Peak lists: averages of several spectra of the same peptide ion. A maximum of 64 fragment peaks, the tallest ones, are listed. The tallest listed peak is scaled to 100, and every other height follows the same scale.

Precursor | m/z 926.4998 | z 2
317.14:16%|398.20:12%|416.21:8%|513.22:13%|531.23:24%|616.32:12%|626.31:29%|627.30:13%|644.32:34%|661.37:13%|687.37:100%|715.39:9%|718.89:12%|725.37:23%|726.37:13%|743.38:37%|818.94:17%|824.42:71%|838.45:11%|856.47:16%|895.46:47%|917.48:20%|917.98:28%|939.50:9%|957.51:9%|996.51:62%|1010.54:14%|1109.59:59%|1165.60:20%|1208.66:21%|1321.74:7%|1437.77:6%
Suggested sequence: SQTVDLVLTAHPTQSVR - very strong
PTMs: none
Chemical formula: C79H134N24O27
Theoretical neutral mass: 1850.9850 Da
Share of listed intensity explained: 99%
Order taken from the database: S1-Q2, P12-R17
Peak identities:
- y6+, 687.37
- y7+, 824.42
- y9+, 996.51
- y10+, 1109.59
- y8+, 895.46
- b7+, 743.38
- b6+, 644.32
- b6-H2O+, 626.31
- precursor-NH3++, 917.98
- b5+, 531.23
- b7-H2O+, 725.37
- y11+, 1208.66
- b11+, 1165.60
- precursor-H2O++, 917.48
- y15++, 818.94
- b3+, 317.14
- b8+, 856.47
- b10-H2O+, 1010.54
- b6-H2O+ isotope, 627.30
- y12++, 661.37
- b7-H2O+ isotope, 726.37
- b5-H2O+, 513.22
- b4-H2O+, 398.20
- y13++, 718.89
- a6+, 616.32
- b8-H2O+, 838.45
- a7+, 715.39
- b9-H2O+, 939.50
- b9+, 957.51
- b4+, 416.21
- y12+, 1321.74

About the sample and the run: Biological source: Zea mays. How were the ions fragmented? By CID.